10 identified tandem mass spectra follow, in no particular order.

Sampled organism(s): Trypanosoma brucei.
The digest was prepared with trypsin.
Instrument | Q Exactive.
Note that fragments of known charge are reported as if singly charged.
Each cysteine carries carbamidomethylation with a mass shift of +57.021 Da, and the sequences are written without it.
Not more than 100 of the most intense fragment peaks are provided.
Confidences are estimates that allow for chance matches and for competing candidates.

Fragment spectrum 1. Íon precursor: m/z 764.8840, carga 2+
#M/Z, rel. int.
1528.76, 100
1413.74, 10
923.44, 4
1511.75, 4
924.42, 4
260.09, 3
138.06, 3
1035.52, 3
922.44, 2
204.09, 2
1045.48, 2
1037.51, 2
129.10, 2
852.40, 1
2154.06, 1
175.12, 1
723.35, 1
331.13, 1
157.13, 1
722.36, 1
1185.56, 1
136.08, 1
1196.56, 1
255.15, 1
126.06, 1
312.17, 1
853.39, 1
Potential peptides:
1. DVLREEEEVTGPR [good, 90%]
PTMs: none | Bond coverage: 3 of 12 | Neutral mass: 1527.753 Da
Peak labels: 1528.76 is parent; 1413.74 is y12; 1045.48 is y9; 175.12 is y1; 255.15 is y2-NH3; 312.17 is y3-NH3

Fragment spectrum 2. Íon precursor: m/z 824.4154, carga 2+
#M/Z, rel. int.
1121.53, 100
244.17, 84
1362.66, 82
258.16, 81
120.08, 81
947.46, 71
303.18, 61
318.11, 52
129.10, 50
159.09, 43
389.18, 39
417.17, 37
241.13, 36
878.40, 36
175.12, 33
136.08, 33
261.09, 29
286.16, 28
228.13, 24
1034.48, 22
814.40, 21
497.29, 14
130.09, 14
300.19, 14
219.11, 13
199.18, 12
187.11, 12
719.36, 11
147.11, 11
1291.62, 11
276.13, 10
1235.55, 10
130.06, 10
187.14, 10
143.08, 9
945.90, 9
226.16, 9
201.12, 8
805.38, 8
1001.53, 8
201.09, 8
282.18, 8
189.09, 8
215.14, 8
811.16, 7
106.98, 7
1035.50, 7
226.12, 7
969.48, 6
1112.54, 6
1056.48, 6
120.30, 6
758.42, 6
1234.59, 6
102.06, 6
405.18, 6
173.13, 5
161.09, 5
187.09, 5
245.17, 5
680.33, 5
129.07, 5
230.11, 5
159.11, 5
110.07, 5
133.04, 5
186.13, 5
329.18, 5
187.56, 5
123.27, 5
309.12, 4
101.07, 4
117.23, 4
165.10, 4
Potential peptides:
1. WVAGLSSPMSLTDQR [firm, 99%]
PTMs: none | Bond coverage: 9 of 14 | Neutral mass: 1646.816 Da
Peak labels: 1121.53 is y10; 1362.66 is y13; 258.16 is a2; 947.46 is y8; 303.18 is y2; 159.09 is W immonium; 175.12 is y1; 286.16 is b2; 228.13 is internal-VAG; 1034.48 is y9; 719.36 is y6; 1291.62 is y12; 1234.59 is y11; 329.18 is internal-AGLS; 101.07 is Q immonium

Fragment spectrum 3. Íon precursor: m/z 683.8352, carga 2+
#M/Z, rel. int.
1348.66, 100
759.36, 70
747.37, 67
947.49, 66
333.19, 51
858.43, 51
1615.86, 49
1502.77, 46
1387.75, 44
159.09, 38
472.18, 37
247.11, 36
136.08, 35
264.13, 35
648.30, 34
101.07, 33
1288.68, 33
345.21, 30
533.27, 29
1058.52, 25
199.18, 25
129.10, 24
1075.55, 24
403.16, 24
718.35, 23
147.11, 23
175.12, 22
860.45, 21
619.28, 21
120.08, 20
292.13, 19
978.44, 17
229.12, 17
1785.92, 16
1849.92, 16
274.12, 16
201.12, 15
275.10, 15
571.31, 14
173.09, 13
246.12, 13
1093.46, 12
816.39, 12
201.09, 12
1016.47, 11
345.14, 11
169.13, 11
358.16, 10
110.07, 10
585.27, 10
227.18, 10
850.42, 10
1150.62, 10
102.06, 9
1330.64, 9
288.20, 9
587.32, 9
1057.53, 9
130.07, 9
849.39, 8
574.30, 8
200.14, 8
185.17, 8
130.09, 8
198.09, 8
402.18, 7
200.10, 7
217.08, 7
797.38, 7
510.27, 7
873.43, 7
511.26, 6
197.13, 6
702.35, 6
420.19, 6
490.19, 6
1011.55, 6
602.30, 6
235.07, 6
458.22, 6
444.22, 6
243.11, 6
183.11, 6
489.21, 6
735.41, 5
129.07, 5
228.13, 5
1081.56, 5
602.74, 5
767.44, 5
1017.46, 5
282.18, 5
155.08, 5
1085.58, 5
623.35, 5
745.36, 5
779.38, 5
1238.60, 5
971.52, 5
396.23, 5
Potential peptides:
1. QYQSIVDAEWK [firm, 99%]
PTMs: none | Bond coverage: 9 of 10 | Neutral mass: 1365.656 Da
Peak labels: 747.37 is y6; 947.49 is y8; 333.19 is y2; 159.09 is W immonium; 136.08 is Y immonium; 264.13 is a2; 648.30 is y5; 101.07 is a1; 533.27 is y4; 1058.52 is y9-NH3; 129.10 is y1-H2O; 1075.55 is y9; 403.16 is b3-NH3; 147.11 is y1; 860.45 is y7; 292.13 is b2; 274.12 is b2-H2O; 275.10 is b2-NH3; 816.39 is b7-H2O; 1016.47 is b9-H2O; 102.06 is E immonium; 1057.53 is y9-H2O; 130.09 is y1-NH3; 402.18 is b3-H2O; 702.35 is b6-NH3; 420.19 is b3; 490.19 is b4-NH3; 602.30 is b5-H2O; 444.22 is y3-H2O; 489.21 is b4-H2O; 1017.46 is b9-NH3; 1238.60 is y10

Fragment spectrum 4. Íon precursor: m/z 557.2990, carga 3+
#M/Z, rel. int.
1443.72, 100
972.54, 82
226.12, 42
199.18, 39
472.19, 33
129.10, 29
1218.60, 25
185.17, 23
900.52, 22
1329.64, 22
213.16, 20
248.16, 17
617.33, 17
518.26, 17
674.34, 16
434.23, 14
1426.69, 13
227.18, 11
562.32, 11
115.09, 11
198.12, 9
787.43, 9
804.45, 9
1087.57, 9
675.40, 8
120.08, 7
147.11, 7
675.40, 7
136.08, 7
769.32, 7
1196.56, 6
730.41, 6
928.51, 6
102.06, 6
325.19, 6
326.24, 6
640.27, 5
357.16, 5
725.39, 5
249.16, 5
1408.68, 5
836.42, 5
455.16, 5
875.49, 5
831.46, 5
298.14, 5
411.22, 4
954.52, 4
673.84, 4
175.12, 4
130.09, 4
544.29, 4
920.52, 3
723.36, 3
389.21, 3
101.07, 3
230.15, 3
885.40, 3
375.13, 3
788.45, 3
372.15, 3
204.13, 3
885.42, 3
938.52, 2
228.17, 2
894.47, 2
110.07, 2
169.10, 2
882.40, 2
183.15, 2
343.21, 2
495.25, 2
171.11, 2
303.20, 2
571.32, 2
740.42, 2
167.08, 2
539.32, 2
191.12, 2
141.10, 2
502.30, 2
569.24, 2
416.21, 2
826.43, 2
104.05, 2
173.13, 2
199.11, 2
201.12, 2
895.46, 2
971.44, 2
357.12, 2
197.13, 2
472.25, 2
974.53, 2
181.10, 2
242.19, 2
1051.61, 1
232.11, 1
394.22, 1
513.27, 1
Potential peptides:
1. LLPQMDPAELKGETK [firm, 99%]
PTMs: none | Bond coverage: 12 of 14 | Neutral mass: 1668.875 Da
Peak labels: 1443.72 is y13; 972.54 is y9; 226.12 is internal-PQ; 199.18 is a2; 472.19 is internal-PQMD; 129.10 is y1-H2O; 1218.60 is y11; 1329.64 is y12-NH3; 248.16 is y2; 434.23 is y4; 1426.69 is y13-NH3; 227.18 is b2; 562.32 is y5; 198.12 is internal-PQ-CO; 804.45 is y7; 1087.57 is y10; 675.40 is y6; 147.11 is y1; 102.06 is E immonium; 640.27 is internal-PQMDPA; 357.16 is internal-PQM; 875.49 is y8; 298.14 is internal-PAE; 411.22 is internal-PAEL; 954.52 is y9-H2O; 673.84 is y12²⁺; 130.09 is y1-NH3; 544.29 is y10²⁺; 101.07 is Q immonium; 230.15 is y2-H2O; 375.13 is internal-QMD; 169.10 is internal-PA; 539.32 is internal-PAELK; 141.10 is internal-PA-CO; 569.24 is internal-PQMDP; 416.21 is y4-H2O; 104.05 is M immonium; 242.19 is internal-LK; 394.22 is y7-NH3²⁺

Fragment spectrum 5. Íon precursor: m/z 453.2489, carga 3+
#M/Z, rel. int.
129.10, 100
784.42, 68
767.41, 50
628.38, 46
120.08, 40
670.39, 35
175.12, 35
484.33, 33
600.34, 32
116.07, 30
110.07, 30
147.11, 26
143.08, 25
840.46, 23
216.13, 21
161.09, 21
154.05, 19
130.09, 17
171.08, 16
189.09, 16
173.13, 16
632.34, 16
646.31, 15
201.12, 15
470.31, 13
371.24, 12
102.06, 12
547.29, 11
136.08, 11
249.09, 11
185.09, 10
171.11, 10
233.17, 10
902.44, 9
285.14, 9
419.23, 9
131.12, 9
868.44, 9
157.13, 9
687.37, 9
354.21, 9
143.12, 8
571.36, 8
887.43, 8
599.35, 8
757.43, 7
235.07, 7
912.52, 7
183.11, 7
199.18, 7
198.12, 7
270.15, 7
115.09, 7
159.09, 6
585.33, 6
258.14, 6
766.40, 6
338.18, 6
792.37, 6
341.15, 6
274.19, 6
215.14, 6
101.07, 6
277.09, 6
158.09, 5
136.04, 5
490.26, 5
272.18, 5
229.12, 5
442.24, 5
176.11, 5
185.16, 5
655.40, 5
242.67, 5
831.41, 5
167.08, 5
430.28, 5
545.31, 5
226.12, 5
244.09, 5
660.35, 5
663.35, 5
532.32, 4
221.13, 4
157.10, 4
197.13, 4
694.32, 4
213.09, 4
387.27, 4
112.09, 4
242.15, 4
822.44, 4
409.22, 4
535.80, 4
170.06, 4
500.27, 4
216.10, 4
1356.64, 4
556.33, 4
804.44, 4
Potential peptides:
1. STVASKPSPDQLK [firm, 99%]
PTMs: none | Bond coverage: 7 of 12 | Neutral mass: 1356.725 Da
Peak labels: 129.10 is y1-H2O; 784.42 is y7; 600.34 is y5; 147.11 is y1; 161.09 is a2; 130.09 is y1-NH3; 171.08 is b2-H2O; 189.09 is b2; 419.23 is b9-H2O²⁺; 687.37 is y6; 912.52 is y8; 270.15 is b3-H2O; 585.33 is y11²⁺; 258.14 is internal-VAS; 341.15 is internal-PDQ; 101.07 is Q immonium; 535.80 is y10²⁺

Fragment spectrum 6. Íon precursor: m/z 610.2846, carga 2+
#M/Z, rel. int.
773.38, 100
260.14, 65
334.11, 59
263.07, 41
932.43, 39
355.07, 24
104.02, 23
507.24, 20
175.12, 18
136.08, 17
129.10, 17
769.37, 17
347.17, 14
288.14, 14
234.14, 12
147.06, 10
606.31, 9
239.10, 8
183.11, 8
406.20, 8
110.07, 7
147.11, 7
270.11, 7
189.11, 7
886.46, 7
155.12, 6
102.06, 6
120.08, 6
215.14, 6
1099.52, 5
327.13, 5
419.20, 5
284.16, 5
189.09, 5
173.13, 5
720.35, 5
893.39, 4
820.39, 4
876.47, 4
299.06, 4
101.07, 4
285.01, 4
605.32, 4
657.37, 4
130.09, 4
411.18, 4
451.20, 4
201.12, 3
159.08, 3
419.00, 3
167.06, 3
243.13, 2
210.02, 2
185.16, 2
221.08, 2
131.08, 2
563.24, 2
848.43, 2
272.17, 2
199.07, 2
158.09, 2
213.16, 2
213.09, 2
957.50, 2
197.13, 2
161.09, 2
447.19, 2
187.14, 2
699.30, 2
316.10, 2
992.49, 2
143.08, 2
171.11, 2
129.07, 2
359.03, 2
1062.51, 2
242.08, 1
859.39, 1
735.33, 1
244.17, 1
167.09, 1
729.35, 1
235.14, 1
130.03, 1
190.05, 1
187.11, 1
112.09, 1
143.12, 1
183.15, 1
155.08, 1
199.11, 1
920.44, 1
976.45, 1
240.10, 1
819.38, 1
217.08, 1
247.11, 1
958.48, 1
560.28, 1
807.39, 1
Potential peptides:
1. M[Oxidation]DAIPITDGDR [firm, 99%]
PTMs: oxidation on M1 | Bond coverage: 6 of 10 | Neutral mass: 1218.555 Da
Peak labels: 773.38 is y7; 334.11 is b3; 263.07 is b2; 175.12 is y1; 347.17 is y3; 270.11 is b3-CH4SO; 886.46 is y8; 419.20 is a4; 563.24 is y5; 199.07 is b2-CH4SO; 158.09 is y1-NH3; 957.50 is y9; 447.19 is b4; 316.10 is b3-H2O; 112.09 is R-NH3 immonium

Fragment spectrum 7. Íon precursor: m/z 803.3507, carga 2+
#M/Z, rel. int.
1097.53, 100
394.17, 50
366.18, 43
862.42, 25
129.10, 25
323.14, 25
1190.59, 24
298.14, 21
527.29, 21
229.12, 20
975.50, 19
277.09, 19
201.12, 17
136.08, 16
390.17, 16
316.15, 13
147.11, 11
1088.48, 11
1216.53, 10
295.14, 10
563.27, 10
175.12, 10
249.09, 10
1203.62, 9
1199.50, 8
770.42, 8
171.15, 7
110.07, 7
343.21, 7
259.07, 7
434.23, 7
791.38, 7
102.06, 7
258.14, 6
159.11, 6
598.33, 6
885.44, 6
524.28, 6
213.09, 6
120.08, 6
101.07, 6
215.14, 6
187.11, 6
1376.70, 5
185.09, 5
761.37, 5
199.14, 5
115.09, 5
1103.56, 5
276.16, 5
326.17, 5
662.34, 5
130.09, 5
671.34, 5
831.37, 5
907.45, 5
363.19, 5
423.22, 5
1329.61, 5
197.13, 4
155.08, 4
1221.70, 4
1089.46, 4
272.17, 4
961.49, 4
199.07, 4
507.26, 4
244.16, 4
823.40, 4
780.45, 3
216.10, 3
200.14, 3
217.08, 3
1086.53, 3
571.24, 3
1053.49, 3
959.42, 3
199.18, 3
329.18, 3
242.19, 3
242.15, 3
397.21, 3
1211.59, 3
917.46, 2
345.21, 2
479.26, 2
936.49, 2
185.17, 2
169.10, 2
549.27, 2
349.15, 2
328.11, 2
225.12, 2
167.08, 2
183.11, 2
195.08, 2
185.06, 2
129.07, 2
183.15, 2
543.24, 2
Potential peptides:
1. M[Oxidation]EIQEQCFTFEK [firm, 99%]
PTMs: oxidation on M1 | Bond coverage: 10 of 11 | Neutral mass: 1604.687 Da
Peak labels: 129.10 is y1-H2O; 277.09 is b2; 390.17 is b3; 147.11 is y1; 1088.48 is y8; 1216.53 is y9; 249.09 is a2; 1199.50 is y9-NH3; 259.07 is b2-H2O; 102.06 is E immonium; 258.14 is y2-H2O; 524.28 is y4; 213.09 is b2-CH4SO; 120.08 is F immonium; 101.07 is Q immonium; 276.16 is y2; 326.17 is b3-CH4SO; 130.09 is y1-NH3; 671.34 is y5; 831.37 is y6; 423.22 is y3; 1329.61 is y10; 959.42 is y7

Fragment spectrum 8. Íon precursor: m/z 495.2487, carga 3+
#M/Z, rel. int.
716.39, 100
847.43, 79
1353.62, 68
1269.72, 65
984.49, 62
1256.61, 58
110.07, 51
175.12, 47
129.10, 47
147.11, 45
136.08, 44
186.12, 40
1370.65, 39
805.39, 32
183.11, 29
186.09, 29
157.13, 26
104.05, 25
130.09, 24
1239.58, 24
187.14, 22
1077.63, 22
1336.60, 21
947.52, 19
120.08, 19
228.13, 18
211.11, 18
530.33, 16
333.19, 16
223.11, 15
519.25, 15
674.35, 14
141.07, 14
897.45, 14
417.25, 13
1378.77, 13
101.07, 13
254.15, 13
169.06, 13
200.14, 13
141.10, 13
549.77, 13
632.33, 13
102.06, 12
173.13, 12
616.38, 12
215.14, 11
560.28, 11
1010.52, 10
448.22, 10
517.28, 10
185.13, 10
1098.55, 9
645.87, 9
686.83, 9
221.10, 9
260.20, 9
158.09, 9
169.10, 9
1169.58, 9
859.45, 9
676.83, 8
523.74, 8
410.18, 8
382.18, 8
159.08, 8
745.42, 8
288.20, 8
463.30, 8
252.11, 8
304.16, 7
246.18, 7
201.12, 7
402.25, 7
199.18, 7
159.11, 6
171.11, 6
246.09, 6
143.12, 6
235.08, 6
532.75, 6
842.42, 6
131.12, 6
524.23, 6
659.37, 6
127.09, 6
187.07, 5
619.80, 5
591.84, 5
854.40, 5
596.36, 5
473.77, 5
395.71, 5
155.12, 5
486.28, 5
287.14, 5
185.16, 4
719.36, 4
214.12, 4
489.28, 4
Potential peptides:
1. LNSANHMGELLER [firm, 99%]
PTMs: none | Bond coverage: 12 of 12 | Neutral mass: 1482.724 Da
Peak labels: 716.39 is y6; 847.43 is y7; 1353.62 is y12-NH3; 984.49 is y8; 1256.61 is y11; 110.07 is H immonium; 175.12 is y1; 1370.65 is y12; 186.09 is internal-AN; 104.05 is M immonium; 1239.58 is y11-NH3; 228.13 is b2; 211.11 is b2-NH3; 530.33 is y4; 141.07 is internal-SA-H2O; 417.25 is y3; 169.06 is internal-GE-H2O; 200.14 is a2; 549.77 is y9²⁺; 102.06 is E immonium; 1098.55 is y9; 158.09 is y1-NH3; 1169.58 is y10; 676.83 is y12-H2O²⁺; 410.18 is internal-SANH; 159.08 is internal-SA; 252.11 is internal-NH; 304.16 is y2; 659.37 is y5; 187.07 is internal-GE; 619.80 is y11-H2O²⁺; 287.14 is y2-NH3

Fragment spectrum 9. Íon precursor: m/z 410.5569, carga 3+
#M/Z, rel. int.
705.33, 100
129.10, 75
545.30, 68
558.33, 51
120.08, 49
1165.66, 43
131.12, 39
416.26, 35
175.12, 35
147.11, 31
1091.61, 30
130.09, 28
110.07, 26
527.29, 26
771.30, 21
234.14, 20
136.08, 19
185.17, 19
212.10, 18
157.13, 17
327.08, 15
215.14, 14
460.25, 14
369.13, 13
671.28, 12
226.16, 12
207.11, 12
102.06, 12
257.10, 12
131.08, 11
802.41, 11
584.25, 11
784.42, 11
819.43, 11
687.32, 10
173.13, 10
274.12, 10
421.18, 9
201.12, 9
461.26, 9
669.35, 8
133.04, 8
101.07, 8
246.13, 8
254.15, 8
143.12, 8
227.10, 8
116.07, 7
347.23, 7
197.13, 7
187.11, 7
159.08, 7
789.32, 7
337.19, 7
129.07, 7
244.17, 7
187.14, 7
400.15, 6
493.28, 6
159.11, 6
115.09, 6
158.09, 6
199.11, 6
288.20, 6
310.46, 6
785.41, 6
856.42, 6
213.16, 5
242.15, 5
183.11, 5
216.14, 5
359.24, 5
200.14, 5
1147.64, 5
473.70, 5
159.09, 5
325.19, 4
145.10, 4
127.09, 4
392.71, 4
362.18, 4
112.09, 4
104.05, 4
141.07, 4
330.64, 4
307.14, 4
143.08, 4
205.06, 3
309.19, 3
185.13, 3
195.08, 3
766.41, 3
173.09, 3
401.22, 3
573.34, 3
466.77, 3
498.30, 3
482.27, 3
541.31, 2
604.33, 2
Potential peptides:
1. M[Oxidation]GLKPEPNISK [good, 90%]
PTMs: oxidation on M1 | Bond coverage: 6 of 10 | Neutral mass: 1228.649 Da
Peak labels: 129.10 is y1-H2O; 558.33 is y5; 147.11 is y1; 130.09 is y1-NH3; 234.14 is y2; 102.06 is E immonium; 784.42 is y7; 254.15 is b3-CH4SO; 347.23 is y3; 216.14 is y2-H2O; 392.71 is y7²⁺; 104.05 is M immonium; 141.07 is b2-CH4SO; 205.06 is b2; 766.41 is y7-H2O

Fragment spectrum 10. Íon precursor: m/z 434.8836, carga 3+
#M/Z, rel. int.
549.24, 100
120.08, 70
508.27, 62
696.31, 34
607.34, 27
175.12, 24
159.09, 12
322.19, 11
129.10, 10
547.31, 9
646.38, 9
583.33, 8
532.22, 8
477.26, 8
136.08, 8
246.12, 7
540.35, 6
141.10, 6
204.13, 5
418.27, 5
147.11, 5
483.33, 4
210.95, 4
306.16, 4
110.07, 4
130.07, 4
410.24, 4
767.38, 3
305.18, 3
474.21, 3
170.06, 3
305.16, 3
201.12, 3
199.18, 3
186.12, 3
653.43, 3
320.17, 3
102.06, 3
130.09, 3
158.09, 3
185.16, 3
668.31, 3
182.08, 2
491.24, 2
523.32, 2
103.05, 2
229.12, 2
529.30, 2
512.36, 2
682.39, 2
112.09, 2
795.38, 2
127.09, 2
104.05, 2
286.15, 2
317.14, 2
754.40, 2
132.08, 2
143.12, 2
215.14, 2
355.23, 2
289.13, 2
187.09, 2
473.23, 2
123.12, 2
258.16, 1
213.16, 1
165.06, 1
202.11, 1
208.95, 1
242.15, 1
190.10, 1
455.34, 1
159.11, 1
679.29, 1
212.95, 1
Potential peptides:
1. RYNDFVWFR [firm, 99%]
PTMs: none | Bond coverage: 6 of 8 | Neutral mass: 1301.629 Da
Peak labels: 549.24 is b4; 120.08 is F immonium; 508.27 is y3; 696.31 is b5; 607.34 is y4; 175.12 is y1; 159.09 is W immonium; 322.19 is y2; 532.22 is b4-NH3; 136.08 is Y immonium; 246.12 is y3-NH3²⁺; 305.16 is y2-NH3; 320.17 is b2; 158.09 is y1-NH3; 668.31 is a5; 112.09 is R-NH3 immonium; 795.38 is b6; 286.15 is internal-VW; 754.40 is y5; 258.16 is internal-VW-CO; 679.29 is b5-NH3